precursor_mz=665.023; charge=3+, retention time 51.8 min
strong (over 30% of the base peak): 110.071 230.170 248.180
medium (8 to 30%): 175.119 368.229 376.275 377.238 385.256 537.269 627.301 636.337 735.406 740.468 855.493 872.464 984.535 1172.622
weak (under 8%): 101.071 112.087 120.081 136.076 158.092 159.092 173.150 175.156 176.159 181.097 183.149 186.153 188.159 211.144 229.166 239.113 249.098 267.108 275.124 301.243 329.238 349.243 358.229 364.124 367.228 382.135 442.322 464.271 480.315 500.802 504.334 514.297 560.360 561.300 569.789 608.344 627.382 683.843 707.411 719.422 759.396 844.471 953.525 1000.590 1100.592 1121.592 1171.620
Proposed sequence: [TMT6plex]-FC[Carbamidomethyl]VVHHEDLIEPLR, near certain
Modified residues: a TMT 6/10/11-plex tag on the N-terminus and carbamidomethylation on C2; Calculated mass: 1992.0454 Da; Explained intensity: 71%
Explained peaks: imm H (110.071); imm R-NH3 (112.087); imm F (120.081); y1-NH3 (158.092); y1 (175.119); internal PL-CO (183.149); internal PL (211.144); whole tag (230.170); internal HE-CO (239.113); internal HE-H2O (249.098); internal HE (267.108); internal HH (275.124); a1 (349.243); internal HED-H2O (364.124); y3-NH3 (368.229); b1 (377.238); internal HED (382.135); y3 (385.256); y4 (514.297); b2 (537.269); y9++ (561.300); b7++ (569.789); a3 (608.344); b8++ (627.301); y5 (627.382); b3 (636.337); b9++ (683.843); a4 (707.411); b4 (735.406); y6 (740.468); a5 (844.471); y7 (855.493); b5 (872.464); y8 (984.535); y9 (1121.592)

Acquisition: The specimen is from Oreochromis niloticus niloticus. Nile tilapia were infected with a virulent Streptococcus agalactiae strain (HN016) or its attenuated passage-derived strain (YM001), alongside uninfected controls, to study how the pathogen causes acute meningitis. Host tissues were analysed by TMT-labelled quantitative proteomics with high-pH peptide fractionation. Recorded for this sample: fraction: 10. Peptides were produced with trypsin as the protease. The spectra come from Q Exactive, and fragmentation was by HCD.